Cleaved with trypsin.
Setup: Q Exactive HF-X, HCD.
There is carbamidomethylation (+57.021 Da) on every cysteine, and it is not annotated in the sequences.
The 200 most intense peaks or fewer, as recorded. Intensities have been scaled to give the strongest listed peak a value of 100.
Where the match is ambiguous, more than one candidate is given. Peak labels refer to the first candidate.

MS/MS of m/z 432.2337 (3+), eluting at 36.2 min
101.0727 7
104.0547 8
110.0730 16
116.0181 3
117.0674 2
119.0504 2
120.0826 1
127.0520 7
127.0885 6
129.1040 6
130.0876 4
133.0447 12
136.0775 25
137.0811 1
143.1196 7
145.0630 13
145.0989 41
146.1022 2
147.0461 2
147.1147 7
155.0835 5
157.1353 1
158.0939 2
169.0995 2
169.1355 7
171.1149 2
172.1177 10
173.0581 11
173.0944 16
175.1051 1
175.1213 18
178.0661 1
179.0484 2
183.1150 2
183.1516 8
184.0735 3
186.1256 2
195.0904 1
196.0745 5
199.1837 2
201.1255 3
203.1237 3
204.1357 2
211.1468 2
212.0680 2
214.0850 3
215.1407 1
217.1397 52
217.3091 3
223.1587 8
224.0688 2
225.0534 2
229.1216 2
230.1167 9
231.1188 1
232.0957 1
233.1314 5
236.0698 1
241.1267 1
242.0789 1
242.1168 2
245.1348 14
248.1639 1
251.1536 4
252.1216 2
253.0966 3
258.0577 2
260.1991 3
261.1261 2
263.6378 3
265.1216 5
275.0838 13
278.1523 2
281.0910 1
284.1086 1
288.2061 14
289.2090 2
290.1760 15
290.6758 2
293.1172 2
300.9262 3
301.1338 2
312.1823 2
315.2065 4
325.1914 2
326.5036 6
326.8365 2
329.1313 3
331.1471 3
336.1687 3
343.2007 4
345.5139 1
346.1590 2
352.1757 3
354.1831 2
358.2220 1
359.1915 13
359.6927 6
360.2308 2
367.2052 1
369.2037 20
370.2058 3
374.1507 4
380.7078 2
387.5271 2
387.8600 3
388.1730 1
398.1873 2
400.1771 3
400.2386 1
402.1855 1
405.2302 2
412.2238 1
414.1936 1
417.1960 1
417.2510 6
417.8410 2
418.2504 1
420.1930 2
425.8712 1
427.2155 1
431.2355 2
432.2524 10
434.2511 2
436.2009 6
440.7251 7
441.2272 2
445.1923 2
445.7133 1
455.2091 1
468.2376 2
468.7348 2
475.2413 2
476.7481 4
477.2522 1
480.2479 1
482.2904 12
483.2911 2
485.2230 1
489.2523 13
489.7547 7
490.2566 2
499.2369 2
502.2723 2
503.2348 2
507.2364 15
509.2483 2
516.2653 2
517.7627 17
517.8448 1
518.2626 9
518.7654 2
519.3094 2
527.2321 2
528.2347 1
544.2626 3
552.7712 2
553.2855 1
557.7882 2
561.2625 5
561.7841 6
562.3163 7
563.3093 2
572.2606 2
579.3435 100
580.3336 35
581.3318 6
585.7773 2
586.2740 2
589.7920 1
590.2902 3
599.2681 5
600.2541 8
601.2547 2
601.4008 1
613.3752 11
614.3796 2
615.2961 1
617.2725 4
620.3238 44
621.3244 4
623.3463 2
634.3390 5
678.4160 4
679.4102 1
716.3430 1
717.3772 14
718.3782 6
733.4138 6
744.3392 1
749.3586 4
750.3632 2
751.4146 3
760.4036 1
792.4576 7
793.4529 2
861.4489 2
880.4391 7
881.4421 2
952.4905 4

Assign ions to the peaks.
579.34 [y5] | 145.10 [a2] | 369.20 [y3] | 175.12 [y1] | 173.09 [b2] | 110.07 [imm(H)] | 290.18 [y5^2] | 133.04 [imm(C(cam))] | 482.29 [y4] | 230.12 [b3] | 600.25 [b6-NH3] | 792.46 [y7] | 562.32 [y5-NH3] | 155.08 [b2-H2O] | 599.27 [b6-H2O] | 343.20 [b4] | 315.21 [a4] | 952.49 [y8] | 476.75 [y8^2] | 678.42 [y6] | 331.15 [GLC internal] | 370.21 [y3+i] | 352.18 [y3-NH3] | 503.23 [b5] | 290.68 [y5^2+i] | 312.18 [y2] | 468.24 [y8-NH3^2] | 146.10 [a2+i] | 445.19 [GLCN internal] | 601.25 [b6-NH3+i] | 158.09 [y1-NH3] | 483.29 [y4+i] | 475.24 [a5] | 468.73 [y8-NH3^2+i] | 405.23 [PIGH internal] | 325.19 [b4-H2O] | 485.22 [b5-H2O] | 231.12 [b3+i] | 716.34 [b7] | 402.19 [AGLC internal] | 553.29 [y10-NH3^2] | 477.25 [y8^2+i] | 388.17 [LCN internal]

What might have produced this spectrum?
TAGLCNVPIGHR (secure)
Apparently also in the isolation window: MILATCR/2 at m/z 432.73, with 245.13 [b2] | 358.22 [b3] | 436.20 [y3] | 620.32 [y5] | 733.41 [y6]